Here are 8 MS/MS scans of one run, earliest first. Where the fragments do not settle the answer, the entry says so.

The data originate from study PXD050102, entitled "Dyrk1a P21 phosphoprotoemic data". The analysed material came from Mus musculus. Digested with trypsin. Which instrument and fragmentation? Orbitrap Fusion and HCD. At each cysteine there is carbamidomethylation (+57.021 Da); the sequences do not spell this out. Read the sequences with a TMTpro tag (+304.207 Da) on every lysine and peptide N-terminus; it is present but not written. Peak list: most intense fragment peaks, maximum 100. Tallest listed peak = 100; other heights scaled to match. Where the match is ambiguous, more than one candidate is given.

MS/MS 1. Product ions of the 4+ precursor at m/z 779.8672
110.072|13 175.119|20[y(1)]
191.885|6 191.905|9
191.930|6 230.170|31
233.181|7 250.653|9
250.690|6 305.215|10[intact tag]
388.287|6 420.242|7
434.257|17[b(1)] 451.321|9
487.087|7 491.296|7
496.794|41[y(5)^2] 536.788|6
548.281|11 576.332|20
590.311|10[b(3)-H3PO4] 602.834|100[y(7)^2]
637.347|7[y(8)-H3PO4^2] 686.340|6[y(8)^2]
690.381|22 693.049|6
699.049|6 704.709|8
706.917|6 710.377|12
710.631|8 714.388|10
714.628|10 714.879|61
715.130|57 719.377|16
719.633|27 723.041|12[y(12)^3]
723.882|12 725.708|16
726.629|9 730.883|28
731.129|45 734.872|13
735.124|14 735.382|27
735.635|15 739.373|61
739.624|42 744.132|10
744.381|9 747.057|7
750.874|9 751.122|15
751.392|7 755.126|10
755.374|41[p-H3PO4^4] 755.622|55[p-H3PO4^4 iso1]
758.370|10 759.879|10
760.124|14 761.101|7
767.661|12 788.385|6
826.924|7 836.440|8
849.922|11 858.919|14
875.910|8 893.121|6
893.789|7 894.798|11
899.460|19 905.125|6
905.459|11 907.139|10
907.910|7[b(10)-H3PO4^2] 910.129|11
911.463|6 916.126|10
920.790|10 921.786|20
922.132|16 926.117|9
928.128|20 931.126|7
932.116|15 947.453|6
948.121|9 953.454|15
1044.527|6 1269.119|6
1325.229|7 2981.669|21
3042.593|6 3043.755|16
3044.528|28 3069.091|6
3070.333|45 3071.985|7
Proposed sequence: ES(+79.97)SM(+15.99)DFSKES(+79.97)PDKQQER 0.50 / ESS(+79.97)M(+15.99)DFSKES(+79.97)PDKQQER 0.35 / ESSM(+15.99)DFS(+79.97)KES(+79.97)PDKQQER 0.10
Too few site-determining ions to place the modification firmly.
Protein's organism: Mus musculus; Observed mass: 3115.440 Da

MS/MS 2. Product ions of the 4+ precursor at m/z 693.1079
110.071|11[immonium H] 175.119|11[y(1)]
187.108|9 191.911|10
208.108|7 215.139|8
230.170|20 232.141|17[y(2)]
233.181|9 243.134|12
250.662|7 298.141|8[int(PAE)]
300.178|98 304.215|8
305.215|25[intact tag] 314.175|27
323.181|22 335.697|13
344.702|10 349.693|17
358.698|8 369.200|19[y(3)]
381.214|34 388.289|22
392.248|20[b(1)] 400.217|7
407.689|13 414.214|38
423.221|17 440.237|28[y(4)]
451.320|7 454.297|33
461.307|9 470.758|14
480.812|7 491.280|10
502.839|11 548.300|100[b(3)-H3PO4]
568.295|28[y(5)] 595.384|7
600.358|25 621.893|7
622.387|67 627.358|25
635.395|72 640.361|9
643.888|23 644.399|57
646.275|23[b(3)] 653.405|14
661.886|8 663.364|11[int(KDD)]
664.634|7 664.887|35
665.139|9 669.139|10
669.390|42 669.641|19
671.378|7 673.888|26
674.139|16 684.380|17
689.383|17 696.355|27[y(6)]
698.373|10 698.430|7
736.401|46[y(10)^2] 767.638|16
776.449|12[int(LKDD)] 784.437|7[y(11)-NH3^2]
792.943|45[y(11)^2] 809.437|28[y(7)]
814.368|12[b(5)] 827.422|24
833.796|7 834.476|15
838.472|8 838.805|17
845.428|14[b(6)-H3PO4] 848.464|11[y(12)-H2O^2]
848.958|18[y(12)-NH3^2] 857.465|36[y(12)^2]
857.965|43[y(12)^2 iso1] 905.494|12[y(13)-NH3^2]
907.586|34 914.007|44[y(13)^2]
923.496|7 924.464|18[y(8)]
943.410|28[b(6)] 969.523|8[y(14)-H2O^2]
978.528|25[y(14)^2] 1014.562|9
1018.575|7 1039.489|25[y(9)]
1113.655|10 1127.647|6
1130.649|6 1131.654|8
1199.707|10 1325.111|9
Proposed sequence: SSS(+79.97)PAELELKDDLQQAHGR 0.60 / SS(+79.97)SPAELELKDDLQQAHGR 0.40
Too few site-determining ions to place the modification firmly.
Protein's organism: Mus musculus; Observed mass: 2768.402 Da

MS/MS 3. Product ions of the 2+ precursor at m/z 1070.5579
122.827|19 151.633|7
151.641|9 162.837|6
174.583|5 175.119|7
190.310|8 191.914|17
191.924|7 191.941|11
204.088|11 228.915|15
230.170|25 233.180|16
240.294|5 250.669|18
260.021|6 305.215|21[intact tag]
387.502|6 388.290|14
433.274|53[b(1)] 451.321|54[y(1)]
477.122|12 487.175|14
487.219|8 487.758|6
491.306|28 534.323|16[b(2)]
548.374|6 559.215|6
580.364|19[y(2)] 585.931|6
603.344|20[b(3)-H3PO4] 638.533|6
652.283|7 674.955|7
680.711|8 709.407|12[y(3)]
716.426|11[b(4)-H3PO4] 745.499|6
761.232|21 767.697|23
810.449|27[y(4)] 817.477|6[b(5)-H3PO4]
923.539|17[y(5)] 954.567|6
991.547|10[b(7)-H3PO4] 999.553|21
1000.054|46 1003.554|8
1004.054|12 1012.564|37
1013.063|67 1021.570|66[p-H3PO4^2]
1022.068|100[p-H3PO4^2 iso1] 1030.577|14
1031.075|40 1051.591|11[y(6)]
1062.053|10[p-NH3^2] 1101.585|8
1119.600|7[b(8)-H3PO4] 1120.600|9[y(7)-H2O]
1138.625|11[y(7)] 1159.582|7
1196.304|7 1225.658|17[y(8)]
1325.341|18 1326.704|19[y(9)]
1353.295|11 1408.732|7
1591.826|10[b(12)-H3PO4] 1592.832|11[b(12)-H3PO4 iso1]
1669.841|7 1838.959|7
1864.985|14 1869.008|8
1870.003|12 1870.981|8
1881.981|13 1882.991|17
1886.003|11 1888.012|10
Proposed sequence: QTS(+79.97)LTSSQLTEEK 0.98
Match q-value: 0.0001; Protein's organism: Mus musculus; Observed mass: 2139.101 Da

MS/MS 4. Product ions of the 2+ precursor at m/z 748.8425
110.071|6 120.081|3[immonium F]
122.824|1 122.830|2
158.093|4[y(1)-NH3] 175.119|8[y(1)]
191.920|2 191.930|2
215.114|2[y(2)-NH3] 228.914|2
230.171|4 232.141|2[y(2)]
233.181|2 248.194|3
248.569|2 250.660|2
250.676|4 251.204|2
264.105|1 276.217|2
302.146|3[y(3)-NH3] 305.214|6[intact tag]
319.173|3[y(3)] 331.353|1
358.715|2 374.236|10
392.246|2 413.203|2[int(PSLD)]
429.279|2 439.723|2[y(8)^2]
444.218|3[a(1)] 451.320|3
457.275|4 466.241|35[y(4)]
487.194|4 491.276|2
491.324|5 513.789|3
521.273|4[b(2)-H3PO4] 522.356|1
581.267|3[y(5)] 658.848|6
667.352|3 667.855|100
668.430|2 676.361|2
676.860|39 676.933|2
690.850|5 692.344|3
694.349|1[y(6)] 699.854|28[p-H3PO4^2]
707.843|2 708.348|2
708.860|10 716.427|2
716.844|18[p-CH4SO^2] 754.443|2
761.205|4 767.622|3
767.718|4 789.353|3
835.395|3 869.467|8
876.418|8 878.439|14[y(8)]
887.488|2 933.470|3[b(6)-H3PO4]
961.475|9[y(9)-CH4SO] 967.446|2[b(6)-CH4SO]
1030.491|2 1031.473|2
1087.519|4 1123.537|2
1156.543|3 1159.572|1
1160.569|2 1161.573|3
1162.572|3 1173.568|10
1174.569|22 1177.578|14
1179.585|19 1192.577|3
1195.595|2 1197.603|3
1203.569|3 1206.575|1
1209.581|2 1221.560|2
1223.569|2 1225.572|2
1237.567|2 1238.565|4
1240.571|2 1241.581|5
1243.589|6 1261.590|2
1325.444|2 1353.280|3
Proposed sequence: S(+79.97)M(+15.99)PSLDFSGR 0.98
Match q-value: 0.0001; Protein's organism: Mus musculus; Observed mass: 1495.670 Da

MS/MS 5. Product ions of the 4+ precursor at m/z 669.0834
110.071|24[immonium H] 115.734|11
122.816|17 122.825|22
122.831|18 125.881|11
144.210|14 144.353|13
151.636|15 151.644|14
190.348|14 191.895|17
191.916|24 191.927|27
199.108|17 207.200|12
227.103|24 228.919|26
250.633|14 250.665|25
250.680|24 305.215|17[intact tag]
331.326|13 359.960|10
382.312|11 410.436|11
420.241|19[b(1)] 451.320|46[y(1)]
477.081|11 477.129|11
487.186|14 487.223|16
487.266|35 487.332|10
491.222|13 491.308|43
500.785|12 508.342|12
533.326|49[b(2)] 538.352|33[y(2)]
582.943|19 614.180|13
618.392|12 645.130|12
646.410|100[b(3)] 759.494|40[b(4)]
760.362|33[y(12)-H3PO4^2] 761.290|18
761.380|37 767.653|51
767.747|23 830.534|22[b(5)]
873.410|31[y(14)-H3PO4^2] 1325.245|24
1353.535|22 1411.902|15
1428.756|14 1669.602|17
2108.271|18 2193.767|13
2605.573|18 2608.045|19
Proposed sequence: DIILAPESCEGS(+79.97)PSSAHSK 0.45 / DIILAPES(+79.97)CEGSPSSAHSK 0.15 / DIILAPESCEGSPSS(+79.97)AHSK 0.15 / DIILAPESCEGSPS(+79.97)SAHSK 0.10
Too few site-determining ions to place the modification firmly.
Observed mass: 2672.304 Da

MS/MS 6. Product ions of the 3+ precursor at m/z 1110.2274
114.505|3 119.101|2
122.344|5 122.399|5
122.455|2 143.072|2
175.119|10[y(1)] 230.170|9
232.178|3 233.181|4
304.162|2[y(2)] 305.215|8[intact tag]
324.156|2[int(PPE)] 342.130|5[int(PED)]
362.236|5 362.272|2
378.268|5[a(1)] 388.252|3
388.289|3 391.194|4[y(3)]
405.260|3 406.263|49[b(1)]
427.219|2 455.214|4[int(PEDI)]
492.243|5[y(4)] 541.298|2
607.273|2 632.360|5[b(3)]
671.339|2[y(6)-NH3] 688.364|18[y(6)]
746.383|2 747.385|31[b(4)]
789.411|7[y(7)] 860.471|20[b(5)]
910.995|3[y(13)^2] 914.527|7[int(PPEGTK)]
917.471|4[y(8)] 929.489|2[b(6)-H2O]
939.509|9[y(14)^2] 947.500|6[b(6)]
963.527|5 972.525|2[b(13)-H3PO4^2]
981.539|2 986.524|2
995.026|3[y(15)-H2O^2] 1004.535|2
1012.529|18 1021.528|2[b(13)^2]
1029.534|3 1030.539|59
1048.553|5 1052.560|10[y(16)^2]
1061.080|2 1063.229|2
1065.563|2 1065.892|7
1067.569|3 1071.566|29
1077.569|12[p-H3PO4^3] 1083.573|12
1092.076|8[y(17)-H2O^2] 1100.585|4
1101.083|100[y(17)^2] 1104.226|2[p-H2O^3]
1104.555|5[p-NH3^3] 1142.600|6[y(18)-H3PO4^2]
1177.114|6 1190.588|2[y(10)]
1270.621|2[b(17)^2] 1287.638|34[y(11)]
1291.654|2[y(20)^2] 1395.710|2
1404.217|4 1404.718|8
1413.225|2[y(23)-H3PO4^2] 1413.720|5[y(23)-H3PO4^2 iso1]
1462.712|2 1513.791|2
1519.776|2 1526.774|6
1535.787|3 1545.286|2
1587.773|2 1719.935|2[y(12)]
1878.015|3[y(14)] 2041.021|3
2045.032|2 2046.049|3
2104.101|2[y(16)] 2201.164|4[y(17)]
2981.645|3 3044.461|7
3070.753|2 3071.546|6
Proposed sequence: TPEDIST(+79.97)PPEGTKPCLQTPVTSER 0.98
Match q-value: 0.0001; Protein's organism: Mus musculus; Observed mass: 3327.660 Da

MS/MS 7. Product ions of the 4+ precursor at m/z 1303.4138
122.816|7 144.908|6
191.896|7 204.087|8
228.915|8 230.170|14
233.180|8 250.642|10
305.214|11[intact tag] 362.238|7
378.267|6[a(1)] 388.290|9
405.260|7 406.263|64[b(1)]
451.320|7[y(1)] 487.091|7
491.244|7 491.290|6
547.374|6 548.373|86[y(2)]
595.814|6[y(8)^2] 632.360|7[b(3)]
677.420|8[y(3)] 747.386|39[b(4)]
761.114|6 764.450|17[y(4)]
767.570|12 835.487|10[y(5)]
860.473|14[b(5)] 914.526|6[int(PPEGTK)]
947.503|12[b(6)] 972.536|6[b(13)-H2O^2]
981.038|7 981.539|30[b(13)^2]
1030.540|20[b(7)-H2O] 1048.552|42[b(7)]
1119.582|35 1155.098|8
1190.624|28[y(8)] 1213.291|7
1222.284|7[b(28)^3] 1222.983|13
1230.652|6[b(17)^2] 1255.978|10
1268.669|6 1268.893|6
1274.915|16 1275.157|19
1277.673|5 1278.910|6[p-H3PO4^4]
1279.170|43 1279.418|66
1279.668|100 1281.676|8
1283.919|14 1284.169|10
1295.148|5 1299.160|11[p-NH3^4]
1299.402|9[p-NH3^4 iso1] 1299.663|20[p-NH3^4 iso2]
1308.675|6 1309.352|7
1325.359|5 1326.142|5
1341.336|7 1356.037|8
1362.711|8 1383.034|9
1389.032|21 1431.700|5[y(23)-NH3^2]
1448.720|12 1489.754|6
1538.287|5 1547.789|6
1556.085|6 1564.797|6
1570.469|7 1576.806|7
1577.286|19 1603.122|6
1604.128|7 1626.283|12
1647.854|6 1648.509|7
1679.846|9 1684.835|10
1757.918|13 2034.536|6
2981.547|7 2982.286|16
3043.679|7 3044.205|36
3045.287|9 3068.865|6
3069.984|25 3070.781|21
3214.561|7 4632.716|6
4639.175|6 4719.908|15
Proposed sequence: TPEDISTPPEGTKPCLQTPVTSERGS(+79.97)PIVQEPEEASEPK 0.50 / TPEDISTPPEGTKPCLQT(+79.97)PVTSERGSPIVQEPEEASEPK 0.20 / TPEDISTPPEGTKPCLQTPVTS(+79.97)ERGSPIVQEPEEASEPK 0.10 / TPEDISTPPEGTKPCLQTPVT(+79.97)SERGSPIVQEPEEASEPK 0.05
Too few site-determining ions to place the modification firmly.
Protein's organism: Mus musculus; Observed mass: 5209.626 Da

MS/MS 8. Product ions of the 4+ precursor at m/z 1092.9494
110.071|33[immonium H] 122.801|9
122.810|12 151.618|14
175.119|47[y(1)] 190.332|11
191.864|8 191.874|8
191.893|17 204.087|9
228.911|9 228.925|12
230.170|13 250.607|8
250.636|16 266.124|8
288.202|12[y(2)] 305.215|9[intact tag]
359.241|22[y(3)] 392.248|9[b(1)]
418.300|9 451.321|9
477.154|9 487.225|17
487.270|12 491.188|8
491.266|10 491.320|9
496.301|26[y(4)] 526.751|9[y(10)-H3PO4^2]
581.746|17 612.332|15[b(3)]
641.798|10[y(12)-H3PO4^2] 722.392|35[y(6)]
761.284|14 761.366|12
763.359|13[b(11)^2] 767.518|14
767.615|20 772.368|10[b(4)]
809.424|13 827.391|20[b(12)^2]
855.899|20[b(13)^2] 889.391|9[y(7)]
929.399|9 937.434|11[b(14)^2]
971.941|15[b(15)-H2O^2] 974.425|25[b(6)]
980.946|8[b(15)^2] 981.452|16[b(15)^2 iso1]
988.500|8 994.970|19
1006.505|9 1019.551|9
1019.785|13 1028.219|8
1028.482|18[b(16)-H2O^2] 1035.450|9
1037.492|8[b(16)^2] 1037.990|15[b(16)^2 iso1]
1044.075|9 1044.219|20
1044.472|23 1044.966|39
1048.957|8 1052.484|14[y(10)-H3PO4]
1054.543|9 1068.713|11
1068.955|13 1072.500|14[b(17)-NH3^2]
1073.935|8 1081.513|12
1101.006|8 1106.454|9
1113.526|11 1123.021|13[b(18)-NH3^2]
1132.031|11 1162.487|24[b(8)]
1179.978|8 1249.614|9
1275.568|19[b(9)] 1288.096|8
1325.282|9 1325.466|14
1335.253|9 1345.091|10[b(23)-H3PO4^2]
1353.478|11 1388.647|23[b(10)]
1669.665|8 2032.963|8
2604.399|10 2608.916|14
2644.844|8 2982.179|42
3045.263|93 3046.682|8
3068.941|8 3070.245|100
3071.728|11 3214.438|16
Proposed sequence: SGYCSDMGILHQGYSLSTGS(+79.97)DADSDTEGGM(+15.99)S(+79.97)PEHAIR 0.35 / SGYCSDMGILHQGYSLSTGSDADS(+79.97)DTEGGM(+15.99)S(+79.97)PEHAIR 0.15 / SGYCSDMGILHQGYSLS(+79.97)TGSDADSDTEGGM(+15.99)S(+79.97)PEHAIR 0.15 / SGYCSDMGILHQGYS(+79.97)LSTGSDADSDTEGGM(+15.99)S(+79.97)PEHAIR 0.15 / other 0.20
Too few site-determining ions to place the modification firmly.
Protein's organism: Mus musculus; Observed mass: 4367.768 Da